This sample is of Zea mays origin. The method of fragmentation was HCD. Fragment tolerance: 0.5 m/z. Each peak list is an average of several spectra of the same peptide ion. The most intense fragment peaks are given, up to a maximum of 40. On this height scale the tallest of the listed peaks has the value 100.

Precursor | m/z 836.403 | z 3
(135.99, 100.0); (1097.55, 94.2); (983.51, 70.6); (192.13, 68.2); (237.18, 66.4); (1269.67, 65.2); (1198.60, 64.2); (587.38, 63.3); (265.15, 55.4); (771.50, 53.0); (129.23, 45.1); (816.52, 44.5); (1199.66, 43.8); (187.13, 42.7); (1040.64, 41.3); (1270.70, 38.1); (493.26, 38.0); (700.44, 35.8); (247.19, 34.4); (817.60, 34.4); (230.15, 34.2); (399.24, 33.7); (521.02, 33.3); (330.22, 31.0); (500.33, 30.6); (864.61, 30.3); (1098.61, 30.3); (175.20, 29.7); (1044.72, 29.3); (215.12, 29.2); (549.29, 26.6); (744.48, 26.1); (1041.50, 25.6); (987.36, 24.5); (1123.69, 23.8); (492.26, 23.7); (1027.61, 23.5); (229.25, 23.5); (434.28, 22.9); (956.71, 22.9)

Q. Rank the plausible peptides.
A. YTLDVDFK[Acetyl]DVATGGPDALSTHDK
Confidence in the match: 99%

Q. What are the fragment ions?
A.
ion	m/z
immonium Y	135.99
y11	1097.55
y9	983.51
a2	237.18
y13	1269.67
y12	1198.60
y5	587.38
b2	265.15
y7	771.50
y1-H2O	129.23
y12 13C	1199.66
y10	1040.64
y13 13C	1270.70
b4	493.26
y6	700.44
b2-H2O or b4 2+	247.19
y3	399.24
y10 2+	521.02
y4	500.33
y11 13C	1098.61
y11 2+	549.29
y10 13C	1041.50
b21 2+	1123.69
y9 2+	492.26